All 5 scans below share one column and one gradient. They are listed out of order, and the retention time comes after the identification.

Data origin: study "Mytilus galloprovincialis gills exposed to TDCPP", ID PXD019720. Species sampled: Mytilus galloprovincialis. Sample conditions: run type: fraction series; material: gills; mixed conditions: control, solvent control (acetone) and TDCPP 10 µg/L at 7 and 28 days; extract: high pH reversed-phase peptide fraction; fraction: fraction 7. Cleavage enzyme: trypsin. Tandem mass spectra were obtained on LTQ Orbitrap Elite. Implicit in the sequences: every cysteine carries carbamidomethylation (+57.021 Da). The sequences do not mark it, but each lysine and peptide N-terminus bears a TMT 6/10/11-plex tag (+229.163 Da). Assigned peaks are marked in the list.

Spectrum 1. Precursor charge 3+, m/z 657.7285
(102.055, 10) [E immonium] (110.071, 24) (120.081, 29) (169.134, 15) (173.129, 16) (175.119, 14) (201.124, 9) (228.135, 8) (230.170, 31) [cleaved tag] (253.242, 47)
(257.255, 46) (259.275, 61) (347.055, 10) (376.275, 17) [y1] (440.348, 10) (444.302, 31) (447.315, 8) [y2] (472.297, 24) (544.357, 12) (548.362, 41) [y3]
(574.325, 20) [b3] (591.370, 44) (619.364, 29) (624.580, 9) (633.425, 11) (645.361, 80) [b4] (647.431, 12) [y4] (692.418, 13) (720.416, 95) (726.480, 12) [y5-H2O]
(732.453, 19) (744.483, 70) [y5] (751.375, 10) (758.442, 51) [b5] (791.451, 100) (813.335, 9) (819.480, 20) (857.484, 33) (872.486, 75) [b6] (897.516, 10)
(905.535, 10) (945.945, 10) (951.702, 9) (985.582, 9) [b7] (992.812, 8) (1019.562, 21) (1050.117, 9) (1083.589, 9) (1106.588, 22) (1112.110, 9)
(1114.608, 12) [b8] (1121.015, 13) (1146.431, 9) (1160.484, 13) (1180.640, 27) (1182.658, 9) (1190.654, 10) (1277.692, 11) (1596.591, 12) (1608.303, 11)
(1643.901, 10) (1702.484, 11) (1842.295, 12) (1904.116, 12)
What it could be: {"CLAALNLEIPVTAK": 0.99}
RT: 176.8 min

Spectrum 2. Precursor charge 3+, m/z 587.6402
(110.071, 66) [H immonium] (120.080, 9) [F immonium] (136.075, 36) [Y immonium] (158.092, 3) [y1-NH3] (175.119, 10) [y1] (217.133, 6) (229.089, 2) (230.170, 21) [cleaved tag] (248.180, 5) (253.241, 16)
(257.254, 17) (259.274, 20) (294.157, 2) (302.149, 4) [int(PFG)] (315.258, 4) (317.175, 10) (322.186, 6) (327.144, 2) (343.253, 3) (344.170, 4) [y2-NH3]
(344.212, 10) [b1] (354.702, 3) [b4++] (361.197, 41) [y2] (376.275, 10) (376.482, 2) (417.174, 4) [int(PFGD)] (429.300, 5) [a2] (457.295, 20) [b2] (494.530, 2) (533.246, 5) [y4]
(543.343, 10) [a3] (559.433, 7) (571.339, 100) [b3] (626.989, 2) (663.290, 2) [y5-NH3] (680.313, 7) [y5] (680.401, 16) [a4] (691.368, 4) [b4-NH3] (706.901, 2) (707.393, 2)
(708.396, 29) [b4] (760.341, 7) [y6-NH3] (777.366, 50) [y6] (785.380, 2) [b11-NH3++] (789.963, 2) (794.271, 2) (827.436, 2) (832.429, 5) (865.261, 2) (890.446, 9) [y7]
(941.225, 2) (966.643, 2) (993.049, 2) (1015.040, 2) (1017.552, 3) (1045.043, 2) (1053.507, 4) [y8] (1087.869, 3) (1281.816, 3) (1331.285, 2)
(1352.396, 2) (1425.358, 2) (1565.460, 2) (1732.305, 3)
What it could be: {"NINHYIPFGDWR": 0.99}
RT: 139.9 min

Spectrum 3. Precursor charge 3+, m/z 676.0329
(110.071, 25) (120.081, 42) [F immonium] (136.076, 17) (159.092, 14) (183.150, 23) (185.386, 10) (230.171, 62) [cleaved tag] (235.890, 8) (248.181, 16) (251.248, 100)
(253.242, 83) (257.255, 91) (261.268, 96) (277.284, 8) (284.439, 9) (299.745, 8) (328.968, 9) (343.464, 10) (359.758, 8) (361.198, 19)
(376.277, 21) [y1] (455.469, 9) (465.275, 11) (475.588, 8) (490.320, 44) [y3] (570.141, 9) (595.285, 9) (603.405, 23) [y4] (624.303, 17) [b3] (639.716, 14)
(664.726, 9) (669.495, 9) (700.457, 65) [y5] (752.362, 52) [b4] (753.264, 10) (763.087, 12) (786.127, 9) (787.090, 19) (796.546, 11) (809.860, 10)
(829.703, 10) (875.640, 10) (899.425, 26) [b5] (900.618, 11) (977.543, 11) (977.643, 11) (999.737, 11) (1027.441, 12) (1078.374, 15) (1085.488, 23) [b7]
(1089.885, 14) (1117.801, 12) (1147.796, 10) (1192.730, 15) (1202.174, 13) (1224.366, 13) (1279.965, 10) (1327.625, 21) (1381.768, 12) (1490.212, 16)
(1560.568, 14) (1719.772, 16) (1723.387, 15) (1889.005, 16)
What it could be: {"SFCQFADQLPIGGK": 0.99}
RT: 164.3 min

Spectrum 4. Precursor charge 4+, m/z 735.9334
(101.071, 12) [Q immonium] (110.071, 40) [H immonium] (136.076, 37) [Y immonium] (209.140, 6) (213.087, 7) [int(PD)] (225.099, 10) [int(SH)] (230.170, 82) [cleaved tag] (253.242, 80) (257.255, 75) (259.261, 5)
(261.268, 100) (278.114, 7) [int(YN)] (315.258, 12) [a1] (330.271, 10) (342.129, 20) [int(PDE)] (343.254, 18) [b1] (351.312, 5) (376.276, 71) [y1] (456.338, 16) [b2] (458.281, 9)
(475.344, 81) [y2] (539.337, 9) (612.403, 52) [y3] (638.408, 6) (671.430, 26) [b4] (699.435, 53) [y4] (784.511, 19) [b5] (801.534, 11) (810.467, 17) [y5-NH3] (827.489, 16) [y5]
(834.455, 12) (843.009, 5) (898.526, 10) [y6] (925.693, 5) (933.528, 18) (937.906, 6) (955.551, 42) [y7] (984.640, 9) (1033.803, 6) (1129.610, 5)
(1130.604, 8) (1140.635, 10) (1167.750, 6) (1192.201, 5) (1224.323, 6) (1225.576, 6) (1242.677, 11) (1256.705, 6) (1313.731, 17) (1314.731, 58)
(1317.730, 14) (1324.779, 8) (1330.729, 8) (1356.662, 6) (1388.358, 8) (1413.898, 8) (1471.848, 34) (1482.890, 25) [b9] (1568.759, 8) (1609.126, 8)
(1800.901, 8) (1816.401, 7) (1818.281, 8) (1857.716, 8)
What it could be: {"IISQIKPDEIYNLGAQSHVK": 0.99}
RT: 141.9 min

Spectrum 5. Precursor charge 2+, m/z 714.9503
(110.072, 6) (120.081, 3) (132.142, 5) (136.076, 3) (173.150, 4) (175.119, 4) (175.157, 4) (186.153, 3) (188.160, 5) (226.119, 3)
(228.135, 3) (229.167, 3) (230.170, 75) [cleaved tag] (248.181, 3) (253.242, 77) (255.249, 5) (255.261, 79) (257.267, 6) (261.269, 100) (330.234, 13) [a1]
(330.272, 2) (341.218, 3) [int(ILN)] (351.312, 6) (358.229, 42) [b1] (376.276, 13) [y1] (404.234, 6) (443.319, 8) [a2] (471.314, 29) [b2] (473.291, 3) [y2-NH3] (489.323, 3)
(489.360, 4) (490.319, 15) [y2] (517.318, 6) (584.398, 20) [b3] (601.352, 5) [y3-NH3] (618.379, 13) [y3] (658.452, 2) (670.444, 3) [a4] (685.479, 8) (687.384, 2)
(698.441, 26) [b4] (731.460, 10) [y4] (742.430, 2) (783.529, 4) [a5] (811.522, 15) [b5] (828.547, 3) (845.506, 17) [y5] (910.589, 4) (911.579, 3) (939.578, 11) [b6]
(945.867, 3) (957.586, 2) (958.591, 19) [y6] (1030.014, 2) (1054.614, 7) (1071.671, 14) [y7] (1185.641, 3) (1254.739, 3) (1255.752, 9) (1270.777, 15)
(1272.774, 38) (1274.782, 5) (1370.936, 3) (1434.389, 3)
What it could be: {"QILNLQNK": 0.99}
RT: 111.0 min